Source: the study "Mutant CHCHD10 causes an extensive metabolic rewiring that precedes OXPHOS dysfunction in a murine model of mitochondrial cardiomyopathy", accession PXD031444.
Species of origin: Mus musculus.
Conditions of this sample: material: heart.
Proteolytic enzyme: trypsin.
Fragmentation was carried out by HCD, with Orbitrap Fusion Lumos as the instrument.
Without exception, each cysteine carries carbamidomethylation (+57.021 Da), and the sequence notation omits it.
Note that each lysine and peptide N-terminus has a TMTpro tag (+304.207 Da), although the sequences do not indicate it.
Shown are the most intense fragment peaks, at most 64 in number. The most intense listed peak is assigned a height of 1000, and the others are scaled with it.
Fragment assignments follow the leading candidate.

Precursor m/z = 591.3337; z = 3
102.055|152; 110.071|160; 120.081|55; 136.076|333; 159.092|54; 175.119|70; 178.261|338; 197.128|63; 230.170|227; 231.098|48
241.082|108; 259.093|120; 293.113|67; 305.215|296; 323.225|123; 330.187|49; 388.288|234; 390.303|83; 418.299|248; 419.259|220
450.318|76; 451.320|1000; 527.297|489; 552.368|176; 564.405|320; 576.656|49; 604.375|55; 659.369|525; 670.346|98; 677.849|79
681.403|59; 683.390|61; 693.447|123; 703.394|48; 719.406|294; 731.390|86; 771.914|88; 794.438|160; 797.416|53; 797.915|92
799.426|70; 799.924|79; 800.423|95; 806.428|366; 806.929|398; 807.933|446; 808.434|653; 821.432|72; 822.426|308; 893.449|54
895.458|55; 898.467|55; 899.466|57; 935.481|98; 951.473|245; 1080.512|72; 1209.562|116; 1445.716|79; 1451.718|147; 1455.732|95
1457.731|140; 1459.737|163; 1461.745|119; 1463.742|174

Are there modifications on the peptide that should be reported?
No.

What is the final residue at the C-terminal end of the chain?
Residue: lysine (K).

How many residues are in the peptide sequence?
Residues: 9.

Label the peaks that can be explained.
| m/z | ion |
|---|---|
| 102.055 | Imm-E |
| 159.092 | Imm-W |
| 305.215 | intact tag |
| 390.303 | a1 |
| 418.299 | b1 |
| 419.259 | y4 2+ |
| 451.320 | y1 |
| 527.297 | y6 2+ |
| 552.368 | y2 |
| 604.375 | b2 |
| 677.849 | y8 2+ |
| 719.406 | b3 |
| 935.481 | b5 |

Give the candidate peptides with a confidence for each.
1. IWDTDRETK (confidence 0.99)

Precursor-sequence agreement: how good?
We calculate m/z 591.3327, so the error is +1.8 ppm.

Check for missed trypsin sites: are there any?
The count is 1, after R6.

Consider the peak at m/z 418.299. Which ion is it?
The peak at m/z 418.299 is assigned to b1, which represents the first residue (I), charge 1+.